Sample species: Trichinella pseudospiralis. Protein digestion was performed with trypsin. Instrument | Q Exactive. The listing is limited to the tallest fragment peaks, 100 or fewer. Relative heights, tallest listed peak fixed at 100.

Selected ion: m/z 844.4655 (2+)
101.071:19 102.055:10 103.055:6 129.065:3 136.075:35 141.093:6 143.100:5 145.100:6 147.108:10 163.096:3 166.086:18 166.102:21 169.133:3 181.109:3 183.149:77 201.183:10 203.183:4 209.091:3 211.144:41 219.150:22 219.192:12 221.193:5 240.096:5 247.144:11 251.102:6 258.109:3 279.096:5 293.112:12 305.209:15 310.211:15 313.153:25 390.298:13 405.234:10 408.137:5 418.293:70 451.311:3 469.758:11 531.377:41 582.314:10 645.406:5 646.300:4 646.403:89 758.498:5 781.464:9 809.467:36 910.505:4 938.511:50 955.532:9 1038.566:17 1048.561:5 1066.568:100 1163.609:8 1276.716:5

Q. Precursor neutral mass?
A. 1686.916 Da, where the mass equals 2 times (m/z − 1.00728).

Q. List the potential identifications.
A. (+304.21)-IIDYEQPIVFF [near certain, 99%]

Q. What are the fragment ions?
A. 166.086 is y1 | 313.153 is y2 | 418.293 is b1 | 531.377 is b2 | 646.403 is b3 | 809.467 is b4 | 938.511 is b5 | 1066.568 is b6 | 1163.609 is b7 | 1276.716 is b8 | 1048.561 is b6-H2O | 390.298 is a1 | 1038.566 is a6 | 183.149 is PI-CO internal | 211.144 is PI internal | 219.150 is VF-CO internal | 240.096 is EQ-H2O internal | 247.144 is VF internal | 251.102 is DY-CO internal | 258.109 is EQ internal | 279.096 is DY internal | 293.112 is YE internal | 310.211 is PIV internal | 408.137 is DYE internal | 101.071 is imm. Q | 102.055 is imm. E | 136.075 is imm. Y | 305.209 is whole tag